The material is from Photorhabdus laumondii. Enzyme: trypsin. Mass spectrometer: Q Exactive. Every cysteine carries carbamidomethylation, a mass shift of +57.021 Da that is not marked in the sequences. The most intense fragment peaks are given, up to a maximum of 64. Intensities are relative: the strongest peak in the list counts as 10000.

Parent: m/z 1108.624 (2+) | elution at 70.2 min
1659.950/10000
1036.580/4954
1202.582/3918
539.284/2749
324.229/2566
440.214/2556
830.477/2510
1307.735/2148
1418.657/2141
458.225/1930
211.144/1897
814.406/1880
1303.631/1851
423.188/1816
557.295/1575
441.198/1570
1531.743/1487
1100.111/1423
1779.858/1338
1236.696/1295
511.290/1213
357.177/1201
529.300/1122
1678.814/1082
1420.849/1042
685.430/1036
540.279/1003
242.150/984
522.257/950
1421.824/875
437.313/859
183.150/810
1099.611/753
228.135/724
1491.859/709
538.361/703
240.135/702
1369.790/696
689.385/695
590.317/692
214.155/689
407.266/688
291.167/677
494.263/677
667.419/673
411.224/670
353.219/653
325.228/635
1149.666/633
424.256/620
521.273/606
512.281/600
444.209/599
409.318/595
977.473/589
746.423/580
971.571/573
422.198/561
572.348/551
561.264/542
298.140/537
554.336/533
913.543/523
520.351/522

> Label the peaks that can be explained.
| m/z | ion |
|---|---|
| 291.167 | y3 +GSK |
| 590.317 | y6 +EAV |
| 689.385 | y7 +V |
| 1036.580 | y10 +PHI |
| 1149.666 | y11 +L |
| 1236.696 | y12 +S |
| 1307.735 | y13 +A |
| 1491.859 | y15 +AI |
| 1659.950 | y17 +PA |
| 830.477 | y17++ |
| 242.150 | b2 +QL |
| 357.177 | b3 +D |
| 458.225 | b4 +T |
| 557.295 | b5 +V |
| 440.214 | b4-H2O |
| 441.198 | b4-NH3 |
| 539.284 | b5-H2O |
| 214.155 | a2 |
| 529.300 | a5 |
| 1099.611 | precursor-H2O++ |
| 1100.111 | precursor-NH3++ |
| 228.135 | internal AVG |
| 240.135 | internal PAA |
| 353.219 | internal PAAI |
| 424.256 | internal PAAIA |
| 511.290 | internal PAAIAS |
| 540.279 | b5-H2O iso1 |

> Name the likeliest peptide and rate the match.
QLDTVPAAIASLPHIVEAVGSK
Conf.: firm, 99%
Probably mixed in: LPIITFIDTPGAYPGVGAEER, 2+, precursor 1108.59. Ions: b2 211.144, b3 324.229, b4 437.313, b5 538.361, y5 561.264, b6 685.430, y8 814.406, b8 913.543, y9 977.473, y12 1202.582, y13 1303.631, y14 1418.657, y15 1531.743, y16 1678.814, y17 1779.858